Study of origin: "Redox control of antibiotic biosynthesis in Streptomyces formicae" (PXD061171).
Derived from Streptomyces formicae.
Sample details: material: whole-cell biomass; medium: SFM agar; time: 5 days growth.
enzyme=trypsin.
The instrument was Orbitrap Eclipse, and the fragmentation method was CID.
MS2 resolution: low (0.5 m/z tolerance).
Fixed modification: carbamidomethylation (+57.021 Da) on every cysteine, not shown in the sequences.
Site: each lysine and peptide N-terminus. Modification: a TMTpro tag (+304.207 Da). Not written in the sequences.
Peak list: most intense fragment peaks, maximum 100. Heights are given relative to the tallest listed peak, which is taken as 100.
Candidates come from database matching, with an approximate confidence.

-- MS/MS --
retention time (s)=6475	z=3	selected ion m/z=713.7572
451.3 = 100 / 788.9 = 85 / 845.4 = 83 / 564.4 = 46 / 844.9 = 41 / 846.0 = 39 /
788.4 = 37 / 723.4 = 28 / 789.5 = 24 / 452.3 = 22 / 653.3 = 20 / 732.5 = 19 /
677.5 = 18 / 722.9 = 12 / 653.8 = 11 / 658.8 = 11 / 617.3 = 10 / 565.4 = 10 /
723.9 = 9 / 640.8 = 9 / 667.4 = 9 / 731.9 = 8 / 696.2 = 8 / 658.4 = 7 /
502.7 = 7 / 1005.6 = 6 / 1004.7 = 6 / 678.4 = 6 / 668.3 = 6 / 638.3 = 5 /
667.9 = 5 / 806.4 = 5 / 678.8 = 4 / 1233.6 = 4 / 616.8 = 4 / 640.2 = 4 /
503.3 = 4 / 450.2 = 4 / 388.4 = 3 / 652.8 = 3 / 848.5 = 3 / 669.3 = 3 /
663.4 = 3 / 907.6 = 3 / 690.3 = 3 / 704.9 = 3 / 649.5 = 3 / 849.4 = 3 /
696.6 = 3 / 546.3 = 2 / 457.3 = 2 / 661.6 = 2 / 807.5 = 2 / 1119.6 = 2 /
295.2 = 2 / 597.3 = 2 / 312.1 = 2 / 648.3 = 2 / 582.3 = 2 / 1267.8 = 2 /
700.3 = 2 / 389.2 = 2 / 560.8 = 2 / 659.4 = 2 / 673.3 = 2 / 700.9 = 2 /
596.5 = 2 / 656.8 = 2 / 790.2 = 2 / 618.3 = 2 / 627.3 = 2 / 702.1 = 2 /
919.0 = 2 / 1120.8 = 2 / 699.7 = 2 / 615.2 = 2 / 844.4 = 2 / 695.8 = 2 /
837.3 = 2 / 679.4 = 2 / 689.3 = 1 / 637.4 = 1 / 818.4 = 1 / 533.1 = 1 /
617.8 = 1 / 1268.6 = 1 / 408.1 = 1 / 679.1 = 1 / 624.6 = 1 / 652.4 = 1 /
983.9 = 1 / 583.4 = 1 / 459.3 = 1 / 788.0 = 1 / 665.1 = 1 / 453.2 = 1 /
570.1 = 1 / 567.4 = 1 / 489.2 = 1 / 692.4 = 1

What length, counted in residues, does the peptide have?
A total of 14 residues.

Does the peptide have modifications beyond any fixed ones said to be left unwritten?
None.

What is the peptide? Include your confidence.
#1 GFEPIGVDLTELLK - very high

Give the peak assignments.
451.3 (y1), 452.3 (y1 13C), 502.7 (b7 2+), 546.3 (y2-H2O), 564.4 (y2), 565.4 (y2 13C), 617.3 (b9 2+), 638.3 (b3), 658.4 (b10-H2O 2+), 667.4 (b10 2+), 677.5 (y3), 678.4 (y3 13C), 722.9 (b11-H2O 2+), 731.9 (b11 2+), 788.9 (b12 2+), 806.4 (y4), 807.5 (y4 13C), 845.4 (b13 2+), 848.5 (b5), 907.6 (y5), 1004.7 (b7), 1119.6 (b8)

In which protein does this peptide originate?
NG,NG-dimethylarginine dimethylaminohydrolase 1 (KY5_4570, A0A291QDC9), residues 252 to 265.

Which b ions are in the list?
b3, b5, b7, b8, b9, b10, b11, b12 and b13.